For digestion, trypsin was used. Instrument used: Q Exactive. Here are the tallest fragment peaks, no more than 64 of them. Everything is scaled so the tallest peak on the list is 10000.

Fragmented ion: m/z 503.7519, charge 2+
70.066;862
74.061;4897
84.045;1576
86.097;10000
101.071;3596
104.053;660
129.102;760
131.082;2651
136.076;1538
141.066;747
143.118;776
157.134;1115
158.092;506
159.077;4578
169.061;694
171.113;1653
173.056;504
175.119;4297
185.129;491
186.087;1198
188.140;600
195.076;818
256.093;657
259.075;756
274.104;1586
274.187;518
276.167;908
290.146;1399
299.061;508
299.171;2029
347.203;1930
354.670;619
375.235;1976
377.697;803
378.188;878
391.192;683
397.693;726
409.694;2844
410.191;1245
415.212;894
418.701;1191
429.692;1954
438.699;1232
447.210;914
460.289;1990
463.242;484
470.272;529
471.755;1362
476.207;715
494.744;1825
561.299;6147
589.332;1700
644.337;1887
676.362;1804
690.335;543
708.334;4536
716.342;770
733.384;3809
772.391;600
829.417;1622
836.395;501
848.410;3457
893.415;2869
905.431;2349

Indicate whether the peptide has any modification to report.
Yes, report oxidation on M4.

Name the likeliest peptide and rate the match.
LGQM[Oxidation]GETVR - 99%

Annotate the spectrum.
{"74.061": "immonium T", "84.045": "immonium E-H2O", "86.097": "immonium L/I", "101.071": "immonium Q", "104.053": "immonium M", "143.118": "a2", "158.092": "y1-NH3", "171.113": "b2", "175.119": "y1", "186.087": "internal-GQ", "274.187": "y2", "299.171": "b3", "354.670": "y6 2+", "375.235": "y3", "409.694": "y7-H2O 2+", "410.191": "y7-NH3 2+", "415.212": "y8-CH4SO 2+", "418.701": "y7 2+", "438.699": "y8-NH3 2+", "447.210": "y8 2+", "471.755": "precursor-CH4SO 2+", "494.744": "precursor-H2O 2+", "561.299": "y5", "644.337": "y6-CH4SO", "708.334": "y6", "772.391": "y7-CH4SO", "829.417": "y8-CH4SO", "836.395": "y7", "893.415": "y8"}

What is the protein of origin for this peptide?
Large ribosomal subunit protein bL9 (rplI, A0ABX6EFB0, Methylocystis rosea), residues 12 to 20.

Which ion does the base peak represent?
The ion at m/z 86.097 is immonium L/I, corresponding to the immonium ion of leucine or isoleucine.

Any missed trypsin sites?
No, none.

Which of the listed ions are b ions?
b2 and b3.